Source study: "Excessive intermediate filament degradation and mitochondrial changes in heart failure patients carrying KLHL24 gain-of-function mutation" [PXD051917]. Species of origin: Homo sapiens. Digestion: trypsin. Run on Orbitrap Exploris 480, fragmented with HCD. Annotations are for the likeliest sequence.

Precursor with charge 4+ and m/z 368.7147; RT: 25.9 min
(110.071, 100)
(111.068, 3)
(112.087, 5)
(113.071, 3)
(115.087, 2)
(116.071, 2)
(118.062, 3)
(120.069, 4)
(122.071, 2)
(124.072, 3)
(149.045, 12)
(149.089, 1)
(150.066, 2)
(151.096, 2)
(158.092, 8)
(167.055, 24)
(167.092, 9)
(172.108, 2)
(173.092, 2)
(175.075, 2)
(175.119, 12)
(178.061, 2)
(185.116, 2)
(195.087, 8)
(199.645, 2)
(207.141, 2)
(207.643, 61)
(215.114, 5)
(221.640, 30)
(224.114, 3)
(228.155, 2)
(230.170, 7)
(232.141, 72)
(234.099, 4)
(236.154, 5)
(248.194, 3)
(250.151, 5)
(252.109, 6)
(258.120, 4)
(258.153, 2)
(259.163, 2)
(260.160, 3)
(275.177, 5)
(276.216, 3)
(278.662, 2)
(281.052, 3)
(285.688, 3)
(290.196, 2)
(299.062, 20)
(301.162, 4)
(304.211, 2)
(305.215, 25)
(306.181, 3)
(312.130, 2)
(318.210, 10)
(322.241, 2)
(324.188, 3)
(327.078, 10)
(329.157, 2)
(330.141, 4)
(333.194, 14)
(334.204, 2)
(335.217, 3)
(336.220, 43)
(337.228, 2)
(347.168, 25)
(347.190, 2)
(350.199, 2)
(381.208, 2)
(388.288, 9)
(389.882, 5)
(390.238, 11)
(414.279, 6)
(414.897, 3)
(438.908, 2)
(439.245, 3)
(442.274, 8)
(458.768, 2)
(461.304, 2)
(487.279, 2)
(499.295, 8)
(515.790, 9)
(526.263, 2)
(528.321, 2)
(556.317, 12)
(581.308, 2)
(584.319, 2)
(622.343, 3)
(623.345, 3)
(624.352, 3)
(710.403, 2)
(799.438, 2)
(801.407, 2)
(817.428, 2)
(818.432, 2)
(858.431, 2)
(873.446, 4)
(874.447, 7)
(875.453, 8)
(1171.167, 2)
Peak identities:
y_1 +R: 175.119
y_2 +G: 232.141
y_3 +N[Deamidated]: 347.168
y_4 2+ +K[TMTpro]: 390.238
y_5 2+ +H: 458.768
y_5 3+: 306.181
y_6 2+ +G: 487.279
y_7 2+ +G: 515.790
b_1 +[TMTpro]-H: 442.274
b_1 2+: 221.640
b_2 +G: 499.295
b_2 2+: 250.151
b_3 +G: 556.317
b_3 2+: 278.662
b_4 2+ +H: 347.190
y_1-NH3: 158.092
y_2-NH3: 215.114
y_3-H2O: 329.157
y_3-NH3: 330.141
a_1: 414.279
a_3: 528.321
internal-GH-CO: 167.092
internal-GH: 195.087
internal-GGH: 252.109
imm(H): 110.071
imm(R-NH3): 112.087
tag ion: 305.215
Best match: [TMTpro]-HGGHK[TMTpro]N[Deamidated]GR
Reliability: 99%
Mods: a TMTpro tag on the N-terminus, a TMTpro tag on K5 and deamidation on N6; Explained intensity: 50%; Bond coverage: 7 of 7; Protein match: Aspartyl/asparaginyl beta-hydroxylase (ASPH, Q12797)